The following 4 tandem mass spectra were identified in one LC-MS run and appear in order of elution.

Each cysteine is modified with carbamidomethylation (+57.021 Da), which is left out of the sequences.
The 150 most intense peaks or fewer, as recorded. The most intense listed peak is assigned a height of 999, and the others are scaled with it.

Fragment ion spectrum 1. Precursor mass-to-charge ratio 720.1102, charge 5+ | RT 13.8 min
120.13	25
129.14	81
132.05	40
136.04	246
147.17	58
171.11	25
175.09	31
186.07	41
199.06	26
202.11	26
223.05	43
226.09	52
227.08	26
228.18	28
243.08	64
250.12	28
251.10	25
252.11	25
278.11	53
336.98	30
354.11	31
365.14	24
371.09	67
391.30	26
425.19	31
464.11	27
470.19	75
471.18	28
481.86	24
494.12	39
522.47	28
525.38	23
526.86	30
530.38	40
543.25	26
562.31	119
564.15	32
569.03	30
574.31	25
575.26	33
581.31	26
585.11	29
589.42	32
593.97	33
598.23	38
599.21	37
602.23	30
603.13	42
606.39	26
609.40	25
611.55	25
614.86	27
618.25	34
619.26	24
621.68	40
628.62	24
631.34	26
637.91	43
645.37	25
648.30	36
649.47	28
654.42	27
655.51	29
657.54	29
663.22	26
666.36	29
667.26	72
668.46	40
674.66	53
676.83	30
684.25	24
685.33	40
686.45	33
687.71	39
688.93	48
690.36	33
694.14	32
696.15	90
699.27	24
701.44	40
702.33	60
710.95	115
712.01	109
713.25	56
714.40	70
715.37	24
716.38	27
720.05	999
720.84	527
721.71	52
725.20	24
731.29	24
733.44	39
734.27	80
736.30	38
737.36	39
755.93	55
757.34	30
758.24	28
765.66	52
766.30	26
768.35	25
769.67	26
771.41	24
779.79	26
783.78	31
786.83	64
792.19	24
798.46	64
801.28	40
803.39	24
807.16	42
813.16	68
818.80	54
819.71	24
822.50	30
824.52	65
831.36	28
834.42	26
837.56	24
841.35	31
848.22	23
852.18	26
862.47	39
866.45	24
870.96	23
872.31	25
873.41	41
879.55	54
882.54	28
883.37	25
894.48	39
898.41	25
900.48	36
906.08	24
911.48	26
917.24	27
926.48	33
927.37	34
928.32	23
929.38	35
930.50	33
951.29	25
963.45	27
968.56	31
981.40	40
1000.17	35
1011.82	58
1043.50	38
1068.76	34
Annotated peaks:
* 175.09 = y1
* 841.35 = y7
* 898.41 = y8
* 562.31 = y10^2
* 926.48 = y16^2
* 696.15 = y18^3
* 734.27 = y19^3
* 243.08 = b2
* 371.09 = b3
* 470.19 = b4
* 598.23 = b5
* 685.33 = b6
* 120.13 = immonium F
* 136.04 = immonium Y
* 471.18 = b4 iso1
Top candidate: NQQVQSYNYNSANSFGM(ox)HSYHPQGNHM(ox)NPGR
Match confidence: confident, 98%
Protein: TAR DNA-binding protein 43 (TBPH, Q8SXP8)

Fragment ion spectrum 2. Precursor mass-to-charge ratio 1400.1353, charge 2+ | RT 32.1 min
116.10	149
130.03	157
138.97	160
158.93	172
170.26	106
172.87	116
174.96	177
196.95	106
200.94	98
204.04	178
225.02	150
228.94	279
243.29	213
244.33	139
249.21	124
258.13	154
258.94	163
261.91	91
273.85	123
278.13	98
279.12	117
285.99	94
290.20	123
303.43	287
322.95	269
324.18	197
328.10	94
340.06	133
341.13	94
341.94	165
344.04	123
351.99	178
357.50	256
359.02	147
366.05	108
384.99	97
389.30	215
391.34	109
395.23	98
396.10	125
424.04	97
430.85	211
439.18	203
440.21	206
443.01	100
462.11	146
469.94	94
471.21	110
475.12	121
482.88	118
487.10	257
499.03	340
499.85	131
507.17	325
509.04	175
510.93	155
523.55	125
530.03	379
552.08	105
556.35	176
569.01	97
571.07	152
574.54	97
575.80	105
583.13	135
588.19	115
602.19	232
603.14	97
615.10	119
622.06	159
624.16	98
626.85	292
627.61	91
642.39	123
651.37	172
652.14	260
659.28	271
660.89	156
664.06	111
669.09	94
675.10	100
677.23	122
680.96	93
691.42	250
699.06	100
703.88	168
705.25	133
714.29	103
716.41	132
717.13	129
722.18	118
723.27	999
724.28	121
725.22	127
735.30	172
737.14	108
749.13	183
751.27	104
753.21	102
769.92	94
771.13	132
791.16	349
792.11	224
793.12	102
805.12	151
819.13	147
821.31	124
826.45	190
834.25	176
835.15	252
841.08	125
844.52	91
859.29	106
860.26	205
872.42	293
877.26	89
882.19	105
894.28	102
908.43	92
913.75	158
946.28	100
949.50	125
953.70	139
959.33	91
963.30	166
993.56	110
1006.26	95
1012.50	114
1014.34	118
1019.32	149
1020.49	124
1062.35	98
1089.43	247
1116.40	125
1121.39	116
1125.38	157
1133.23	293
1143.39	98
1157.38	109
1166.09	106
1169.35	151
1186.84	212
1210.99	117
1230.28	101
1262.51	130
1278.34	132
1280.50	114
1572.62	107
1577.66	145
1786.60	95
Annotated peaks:
* 174.96 = y1
* 290.20 = y2
* 389.30 = y3
* 791.16 = y7
* 735.30 = b6
* 963.30 = b8
* 225.02 = b2-H2O
* 439.18 = b4-H2O
* 602.19 = b5-H2O
* 717.13 = b6-H2O
* 603.14 = b5-H2O iso1
* 792.11 = y7 iso1
Top candidate: ELVDYDLDSTPMSVTDVQSPMSVDR
Match confidence: fairly confident, 90%

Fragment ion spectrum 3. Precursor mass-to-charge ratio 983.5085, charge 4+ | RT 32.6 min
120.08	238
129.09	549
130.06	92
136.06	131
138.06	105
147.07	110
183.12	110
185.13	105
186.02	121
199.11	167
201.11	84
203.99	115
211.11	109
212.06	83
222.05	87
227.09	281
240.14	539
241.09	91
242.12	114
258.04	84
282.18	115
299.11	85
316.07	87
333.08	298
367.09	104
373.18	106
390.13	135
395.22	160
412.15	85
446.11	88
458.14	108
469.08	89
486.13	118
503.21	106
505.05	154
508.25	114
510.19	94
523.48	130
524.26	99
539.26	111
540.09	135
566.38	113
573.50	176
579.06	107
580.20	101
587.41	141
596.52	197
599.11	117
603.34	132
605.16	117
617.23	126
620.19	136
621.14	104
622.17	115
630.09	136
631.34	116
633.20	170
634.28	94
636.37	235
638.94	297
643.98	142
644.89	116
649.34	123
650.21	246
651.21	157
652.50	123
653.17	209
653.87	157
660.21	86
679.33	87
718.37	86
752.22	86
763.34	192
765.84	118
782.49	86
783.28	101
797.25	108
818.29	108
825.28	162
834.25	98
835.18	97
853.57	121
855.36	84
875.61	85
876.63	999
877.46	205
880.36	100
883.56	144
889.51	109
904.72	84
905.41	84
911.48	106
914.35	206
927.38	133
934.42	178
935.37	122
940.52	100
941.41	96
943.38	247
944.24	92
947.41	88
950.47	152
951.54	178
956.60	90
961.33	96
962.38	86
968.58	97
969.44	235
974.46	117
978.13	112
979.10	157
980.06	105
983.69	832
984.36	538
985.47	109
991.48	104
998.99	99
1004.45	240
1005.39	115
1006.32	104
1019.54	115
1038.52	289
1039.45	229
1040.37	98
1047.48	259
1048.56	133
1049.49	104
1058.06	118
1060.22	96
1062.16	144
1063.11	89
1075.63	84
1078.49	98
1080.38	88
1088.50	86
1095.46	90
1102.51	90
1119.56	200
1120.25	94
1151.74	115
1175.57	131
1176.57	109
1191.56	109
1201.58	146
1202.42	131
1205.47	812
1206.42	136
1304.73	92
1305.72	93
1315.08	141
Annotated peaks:
* 147.07 = y1
* 373.18 = y3
* 649.34 = y5
* 1038.52 = y8
* 1175.57 = y9
* 1062.16 = y18^2
* 1119.56 = y19^2
* 876.63 = y22^3
* 258.04 = b2
* 1078.49 = b10
* 1304.73 = b12
* 129.09 = y1-H2O
* 240.14 = b2-H2O
* 120.08 = immonium F
* 136.06 = immonium Y
* 1039.45 = y8 iso1
* 1176.57 = y9 iso1
Top candidate: EKPNSLKPLALLPEYDDAGNVQSYLHPYEFELLK
Match confidence: confident, 99%
Protein: Exosome complex component 10 homolog (Rrp6, Q9VFF3)

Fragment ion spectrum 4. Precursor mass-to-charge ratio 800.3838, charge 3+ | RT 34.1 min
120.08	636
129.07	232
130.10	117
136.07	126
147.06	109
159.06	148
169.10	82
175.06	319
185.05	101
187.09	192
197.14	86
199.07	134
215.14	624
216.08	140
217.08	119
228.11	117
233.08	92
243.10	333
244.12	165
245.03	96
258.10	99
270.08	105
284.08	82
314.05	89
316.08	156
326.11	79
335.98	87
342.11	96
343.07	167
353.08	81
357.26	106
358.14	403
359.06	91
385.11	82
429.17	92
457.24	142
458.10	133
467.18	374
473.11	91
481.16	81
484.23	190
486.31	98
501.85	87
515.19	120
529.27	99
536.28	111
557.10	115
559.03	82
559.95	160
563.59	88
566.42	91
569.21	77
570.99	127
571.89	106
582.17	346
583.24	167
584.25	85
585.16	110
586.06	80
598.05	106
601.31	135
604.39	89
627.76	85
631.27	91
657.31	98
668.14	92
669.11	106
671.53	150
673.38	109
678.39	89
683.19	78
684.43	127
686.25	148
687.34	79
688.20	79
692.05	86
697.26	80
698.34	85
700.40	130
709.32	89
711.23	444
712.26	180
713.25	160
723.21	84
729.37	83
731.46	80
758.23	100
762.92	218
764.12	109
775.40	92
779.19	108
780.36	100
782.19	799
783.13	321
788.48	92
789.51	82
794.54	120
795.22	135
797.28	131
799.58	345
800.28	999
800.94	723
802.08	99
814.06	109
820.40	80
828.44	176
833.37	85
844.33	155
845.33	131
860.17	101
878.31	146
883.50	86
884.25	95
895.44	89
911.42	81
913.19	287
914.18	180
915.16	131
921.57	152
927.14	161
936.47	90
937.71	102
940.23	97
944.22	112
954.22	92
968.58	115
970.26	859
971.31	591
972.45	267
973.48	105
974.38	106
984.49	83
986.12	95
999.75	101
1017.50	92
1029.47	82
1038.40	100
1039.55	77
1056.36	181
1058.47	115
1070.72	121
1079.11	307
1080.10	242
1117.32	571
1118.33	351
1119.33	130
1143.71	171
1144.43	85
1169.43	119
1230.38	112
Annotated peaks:
* 175.06 = y1
* 467.18 = y3
* 582.17 = y4
* 711.23 = y5
* 782.19 = y6
* 913.19 = y7
* 970.26 = y8
* 1117.32 = y9
* 1079.11 = y18^2
* 1143.71 = y19^2
* 243.10 = b2
* 358.14 = b3
* 1056.36 = b9
* 683.19 = b6-NH3
* 215.14 = a2
* 457.24 = b4 or y7^2
* 120.08 = immonium F
* 136.07 = immonium Y
* 359.06 = b3 iso1
* 583.24 = y4 iso1
* 712.26 = y5 iso1
* 783.13 = y6 iso1
* 914.18 = y7 iso1
* 971.31 = y8 iso1
* 1118.33 = y9 iso1
Top candidate: IEDVENVKELLFGMAEDYER
Match confidence: confident, 99%
Protein: Drosophila dodeca-satellite protein 1 (Dp1, Q9U982)

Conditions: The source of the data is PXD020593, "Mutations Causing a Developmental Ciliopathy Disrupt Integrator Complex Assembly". Organisms in this study: Drosophila melanogaster and Homo sapiens. Digestion protease: trypsin. Measurements were performed with Orbitrap Fusion as the instrument. Expect fragment mass errors of up to 0.5 m/z.